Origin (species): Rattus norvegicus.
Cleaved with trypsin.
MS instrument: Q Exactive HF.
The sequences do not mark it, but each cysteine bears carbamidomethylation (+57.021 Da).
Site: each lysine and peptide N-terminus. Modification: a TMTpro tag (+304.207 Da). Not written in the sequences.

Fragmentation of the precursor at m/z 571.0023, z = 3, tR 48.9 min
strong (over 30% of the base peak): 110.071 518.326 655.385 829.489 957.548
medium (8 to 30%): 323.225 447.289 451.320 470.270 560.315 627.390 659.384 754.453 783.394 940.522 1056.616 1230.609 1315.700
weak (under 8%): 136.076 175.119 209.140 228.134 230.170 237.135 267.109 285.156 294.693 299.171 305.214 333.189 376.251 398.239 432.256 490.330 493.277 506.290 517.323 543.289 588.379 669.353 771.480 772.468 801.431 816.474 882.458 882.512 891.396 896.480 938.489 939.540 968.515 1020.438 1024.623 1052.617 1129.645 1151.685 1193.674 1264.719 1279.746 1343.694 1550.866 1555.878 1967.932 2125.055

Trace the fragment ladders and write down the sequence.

Precursor m/z = 571.0023, charge = 3+, neutral mass = 1709.985 Da.

We read the y series from the C-terminus, starting from water plus a proton (19.018):
y1 175.119: +156.101 = R
y3 333.189: +158.070 = a gap (could be A + S, or G + T, in either order)
y4 432.256: +99.067 = V
y5 560.315: +128.059 = Q
y6 659.384: +99.069 = V
y7 772.468: +113.084 = L/I
y8 829.489: +57.021 = G
y9 957.548: +128.059 = Q
y10 1056.616: +99.068 = V
y11 1193.674: +137.058 = H
y12 1264.719: +71.045 = A
Subtracting the last y ion from MH+: 446.27 = a gap consistent with A + A, after taking off the terminal +304.21

From the N-terminus, the b series, with one proton (1.007) as its origin:
b1 376.251: +375.244 = A with the terminal +304.21
b2 447.289: +71.038 = A
b3 518.326: +71.037 = A
b4 655.385: +137.059 = H
b5 754.453: +99.068 = V
b6 882.512: +128.059 = Q
b7 939.540: +57.028 = G
b8 1052.617: +113.077 = L/I
b9 1151.685: +99.068 = V
b10 1279.746: +128.061 = Q

From these steps alone: AAAHVQGLVQV{158.070}R. L stands for leucine or isoleucine, which have the same mass.

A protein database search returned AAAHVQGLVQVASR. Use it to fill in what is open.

158.070 Da is AS, whose residues add up to 158.069.
Whole peptide: calculated 1709.986 Da, measured 1709.985.

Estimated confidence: 99%
Annotation:
175.119	y1+
333.189	y3+
432.256	y4+
560.315	y5+
659.384	y6+
772.468	y7+
829.489	y8+
957.548	y9+
1056.616	y10+
1193.674	y11+
1264.719	y12+
376.251	b1+
447.289	b2+
518.326	b3+
655.385	b4+
754.453	b5+
882.512	b6+
939.540	b7+
470.270	b7++
1052.617	b8+
1151.685	b9+
1279.746	b10+
543.289	y5-NH3+
940.522	y9-NH3+
490.330	a3+
627.390	a4+
1024.623	a8+
209.140	int(HV-CO)
228.134	int(VQ)
237.135	int(HV)
285.156	int(VQG)
299.171	int(QGL)
398.239	int(VQGL)
110.071	imm(H)
305.214	intact tag
Probably mixed in: SNYNLPMHK (3+, m/z 571.32): y1+ 451.320, b2+ 506.290, y2+ 588.379, b3+ 669.353, b4+ 783.394, y4+ 816.474, b5+ 896.480